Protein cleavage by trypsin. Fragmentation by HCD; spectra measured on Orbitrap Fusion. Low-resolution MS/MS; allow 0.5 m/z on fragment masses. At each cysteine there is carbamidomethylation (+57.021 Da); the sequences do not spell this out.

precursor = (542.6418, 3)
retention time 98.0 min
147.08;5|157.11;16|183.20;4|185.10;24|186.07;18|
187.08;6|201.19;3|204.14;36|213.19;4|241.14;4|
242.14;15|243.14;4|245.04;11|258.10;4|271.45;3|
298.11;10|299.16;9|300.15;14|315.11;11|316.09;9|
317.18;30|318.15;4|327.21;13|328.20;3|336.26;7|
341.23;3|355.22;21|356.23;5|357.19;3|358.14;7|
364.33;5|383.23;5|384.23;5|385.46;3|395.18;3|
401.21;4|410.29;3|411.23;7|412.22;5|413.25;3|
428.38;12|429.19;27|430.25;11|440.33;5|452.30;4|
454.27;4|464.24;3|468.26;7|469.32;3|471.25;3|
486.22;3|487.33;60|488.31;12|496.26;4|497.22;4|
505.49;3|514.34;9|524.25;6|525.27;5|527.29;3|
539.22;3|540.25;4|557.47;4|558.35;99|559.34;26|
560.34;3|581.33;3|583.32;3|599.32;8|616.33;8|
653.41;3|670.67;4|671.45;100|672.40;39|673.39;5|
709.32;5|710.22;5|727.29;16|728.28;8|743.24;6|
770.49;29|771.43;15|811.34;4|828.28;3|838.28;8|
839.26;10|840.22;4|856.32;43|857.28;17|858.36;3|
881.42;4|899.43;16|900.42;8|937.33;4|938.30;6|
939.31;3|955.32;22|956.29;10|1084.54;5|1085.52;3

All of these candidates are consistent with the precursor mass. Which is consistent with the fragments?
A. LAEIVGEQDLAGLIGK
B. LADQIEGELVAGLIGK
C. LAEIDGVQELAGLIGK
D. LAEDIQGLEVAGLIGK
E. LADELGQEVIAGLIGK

E, peptide LADELGQEVIAGLIGK. Tally of matched b and y ions: 12 for A, 17 for B, 14 for C, 15 for D and 20 for E.

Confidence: firm
Matched peaks: 147.08: y1 | 204.14: y2 | 317.18: y3 | 430.25: y4 | 487.33: y5 | 558.35: y6 | 671.45: y7 | 770.49: y8 | 899.43: y9 | 514.34: y10^2 | 1084.54: y11 | 185.10: b2 | 300.15: b3 | 429.19: b4 | 727.29: b7 | 856.32: b8 | 955.32: b9 | 653.41: y7-H2O | 524.25: b5-H2O | 709.32: b7-H2O | 157.11: a2 | 599.32: b6 or y12^2 | 488.31: y5 M+1 | 559.34: y6 M+1 | 672.40: y7 M+1 | 728.28: b7 M+1 | 771.43: y8 M+1 | 857.28: b8 M+1 | 900.42: y9 M+1 | 956.29: b9 M+1 | 1085.52: y11 M+1